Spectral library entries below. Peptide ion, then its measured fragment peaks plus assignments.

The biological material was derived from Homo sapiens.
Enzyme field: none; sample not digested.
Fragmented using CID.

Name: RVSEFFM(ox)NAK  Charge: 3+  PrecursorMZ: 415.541
[120.081, 14] [b2-17(2+)],
[145.050, 7],
[151.033, 8],
[159.065, 6],
[173.092, 9],
[201.123, 12] [y2-17],
[202.107, 87],
[216.123, 75],
[254.161, 7],
[275.150, 7],
[292.144, 14],
[292.646, 14],
[298.139, 6] [internal VSE-18],
[301.151, 7],
[301.652, 9] [b5-17(2+)],
[303.144, 16],
[310.163, 10] [b5(2+)],
[313.651, 31] [y5(2+)],
[316.150, 8] [internal VSE],
[320.722, 8],
[321.224, 13],
[326.965, 52],
[332.192, 6] [y3],
[344.976, 100],
[371.833, 7],
[376.880, 39],
[377.841, 7],
[383.697, 18] [b6(2+)],
[383.727, 6],
[385.714, 10],
[386.215, 14],
[387.185, 34] [y6(2+)],
[388.234, 6],
[394.776, 47],
[399.712, 8],
[401.186, 6],
[401.852, 10],
[444.318, 17],
[445.320, 21],
[457.215, 8] [b7(2+)],
[464.271, 57],
[472.251, 58] [b4],
[479.227, 47] [y4],
[494.275, 7],
[521.785, 65],
[526.818, 14],
[535.326, 9],
[535.829, 41],
[549.755, 6] [b9(2+)],
[557.247, 16],
[559.276, 11],
[565.301, 30],
[565.755, 9],
[565.801, 39],
[566.850, 14],
[570.293, 7],
[586.351, 12],
[591.343, 24],
[601.301, 8],
[602.297, 6] [b5-17],
[619.319, 38] [b5],
[626.296, 46] [y5],
[640.439, 7],
[641.443, 17]
Assignment confidence: almost certain

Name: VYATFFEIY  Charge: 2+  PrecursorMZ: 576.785
[178.263, 5],
[178.272, 3],
[182.081, 20] [y1],
[184.073, 5],
[277.117, 7],
[295.165, 19] [y2],
[355.069, 31],
[364.185, 7],
[390.201, 17] [internal FEI],
[391.281, 10],
[406.197, 14] [y3-18],
[407.228, 9] [a4],
[408.289, 22],
[409.292, 54],
[410.302, 21],
[415.036, 3],
[424.207, 44] [y3],
[435.223, 9] [b4],
[435.273, 21],
[446.241, 5],
[463.217, 21],
[486.247, 10],
[489.274, 8],
[510.743, 23],
[518.674, 4],
[519.777, 6],
[522.261, 7],
[523.255, 9],
[523.805, 9],
[527.259, 3],
[536.285, 3],
[540.271, 22],
[541.227, 5],
[541.263, 18],
[541.301, 7],
[545.819, 9],
[548.306, 8],
[554.245, 6],
[554.297, 8] [a5],
[554.737, 7],
[555.297, 11],
[558.210, 12],
[558.282, 55],
[558.342, 18],
[559.065, 4],
[559.361, 6],
[571.275, 11] [y4],
[582.291, 17] [b5],
[663.312, 8],
[711.348, 6] [b6-18],
[718.346, 12] [y5],
[729.360, 71] [b6],
[744.359, 3],
[745.358, 11],
[788.401, 9],
[819.387, 3] [y6],
[858.397, 25] [b7],
[891.440, 10],
[892.433, 10],
[914.526, 6],
[953.477, 9] [b8-18],
[958.547, 4],
[971.486, 100] [b8],
[1020.482, 26]
Assignment confidence: almost certain

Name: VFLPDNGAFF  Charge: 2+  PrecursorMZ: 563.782
[166.086, 3] [y1],
[178.268, 1],
[219.149, 7] [a2],
[237.075, 2],
[247.144, 20] [b2],
[278.113, 1],
[313.154, 6] [y2],
[315.206, 6],
[360.227, 41] [b3],
[393.212, 2],
[422.225, 2],
[423.237, 6],
[441.214, 1] [y4],
[444.175, 1],
[467.181, 2],
[467.703, 1],
[468.203, 1],
[480.710, 1],
[480.759, 1],
[481.239, 1],
[481.748, 1],
[484.181, 1],
[485.191, 2],
[489.715, 5],
[503.200, 1],
[510.221, 1],
[514.318, 2],
[517.163, 2],
[528.234, 4],
[541.235, 4],
[545.228, 3],
[546.245, 12],
[546.316, 3],
[547.331, 20],
[570.322, 2],
[572.306, 2] [b5],
[669.363, 1],
[683.338, 2],
[686.342, 2],
[733.387, 3],
[750.311, 2] [y7-17],
[767.335, 100] [y7],
[797.380, 1] [b8-17],
[814.408, 8] [b8],
[944.449, 2] [b9-17],
[961.477, 13] [b9]
Assignment confidence: almost certain